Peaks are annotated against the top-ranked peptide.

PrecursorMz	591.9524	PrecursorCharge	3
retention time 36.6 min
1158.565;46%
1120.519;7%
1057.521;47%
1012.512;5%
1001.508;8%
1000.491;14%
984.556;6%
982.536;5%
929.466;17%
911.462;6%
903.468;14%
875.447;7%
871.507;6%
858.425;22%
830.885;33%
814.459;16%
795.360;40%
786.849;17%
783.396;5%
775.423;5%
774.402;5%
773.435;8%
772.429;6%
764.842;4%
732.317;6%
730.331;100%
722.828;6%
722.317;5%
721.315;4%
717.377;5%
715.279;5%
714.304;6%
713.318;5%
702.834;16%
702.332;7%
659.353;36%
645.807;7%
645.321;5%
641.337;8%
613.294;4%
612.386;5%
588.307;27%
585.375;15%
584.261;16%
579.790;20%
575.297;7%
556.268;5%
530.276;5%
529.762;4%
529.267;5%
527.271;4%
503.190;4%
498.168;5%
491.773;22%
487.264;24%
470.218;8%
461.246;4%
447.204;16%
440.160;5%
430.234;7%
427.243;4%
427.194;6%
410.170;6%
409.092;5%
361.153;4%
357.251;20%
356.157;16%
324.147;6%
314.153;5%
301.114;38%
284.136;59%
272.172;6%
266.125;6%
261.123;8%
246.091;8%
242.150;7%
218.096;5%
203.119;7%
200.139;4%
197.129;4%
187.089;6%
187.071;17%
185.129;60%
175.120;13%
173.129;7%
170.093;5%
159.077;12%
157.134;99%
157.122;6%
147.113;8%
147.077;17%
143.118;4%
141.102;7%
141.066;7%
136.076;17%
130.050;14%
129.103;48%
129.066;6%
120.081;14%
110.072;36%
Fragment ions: 110.072: imm H; 129.066: y1-18; 130.050: y1-17; 136.076: imm Y; 141.066: int(TG-18); 147.077: y1; 157.134: a2; 159.077: int(TG); 185.129: b2; 187.071: int(GE); 200.139: int(AK); 218.096: int(NM-28); 242.150: b3; 246.091: int(NM); 261.123: int(PY); 266.125: y2-18; 284.136: y2; 301.114: int(GEN); 324.147: int(WH); 361.153: int(MTGA); 447.204: int(PYW); 470.218: y3; 529.267: y9^2+; 575.297: int(KPYW); 579.790: y10^2+; 584.261: int(PYWH); 702.332: y12^2+; 730.331: y5; 786.849: y14-17^2+; 795.360: y14^2+; 830.885: y15^2+; 858.425: y6; 929.466: y7; 1000.491: y8; 1057.521: y9; 1158.565: y10
Candidate sequences: {"LAGENMTGAAKPYWHQ": 0.99}
Formula: C79H116N22O23S | Calculated monoisotopic mass: 1772.8304 Da | Precursor error: +2.8 ppm | Share of listed intensity explained: 60% | Source protein: Apoptosis-inducing factor 1, mitochondrial (AIFM1, O95831) | Residues: 464-479 | Taxon: Homo sapiens | Precursor neutral mass: 1772.835 Da | Residues the ladder does not order: N5-M6, P12-Y13

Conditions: This one is from Homo sapiens. These are HCD spectra.